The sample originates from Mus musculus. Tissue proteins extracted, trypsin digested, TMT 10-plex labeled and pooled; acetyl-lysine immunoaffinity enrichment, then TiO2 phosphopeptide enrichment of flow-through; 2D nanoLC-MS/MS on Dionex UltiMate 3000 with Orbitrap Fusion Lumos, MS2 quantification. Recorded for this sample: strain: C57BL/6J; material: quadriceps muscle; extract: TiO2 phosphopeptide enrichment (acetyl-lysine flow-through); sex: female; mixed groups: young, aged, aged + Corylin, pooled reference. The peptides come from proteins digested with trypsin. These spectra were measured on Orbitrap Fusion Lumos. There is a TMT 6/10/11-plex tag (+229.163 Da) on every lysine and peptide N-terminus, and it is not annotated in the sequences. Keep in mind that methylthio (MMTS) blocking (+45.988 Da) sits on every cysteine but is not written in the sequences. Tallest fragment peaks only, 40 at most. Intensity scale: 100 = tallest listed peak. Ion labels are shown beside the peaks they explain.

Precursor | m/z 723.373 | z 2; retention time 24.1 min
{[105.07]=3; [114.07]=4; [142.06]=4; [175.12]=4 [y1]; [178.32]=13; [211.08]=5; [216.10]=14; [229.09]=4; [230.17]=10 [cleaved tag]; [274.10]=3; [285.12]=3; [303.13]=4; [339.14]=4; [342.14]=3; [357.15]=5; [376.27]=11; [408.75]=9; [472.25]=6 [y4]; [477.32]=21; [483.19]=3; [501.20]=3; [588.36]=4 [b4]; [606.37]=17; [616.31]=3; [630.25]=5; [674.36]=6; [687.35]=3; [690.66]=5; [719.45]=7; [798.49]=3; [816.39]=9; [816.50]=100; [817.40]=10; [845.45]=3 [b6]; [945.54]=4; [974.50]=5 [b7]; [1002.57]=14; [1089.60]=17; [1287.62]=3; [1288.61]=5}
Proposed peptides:
* GSLTEQEPAER | 0.90
PTMs: only the fixed ones; Theoretical neutral mass: 1444.7361 Da; Bond coverage: 4 of 10; Precursor neutral mass: 1444.731 Da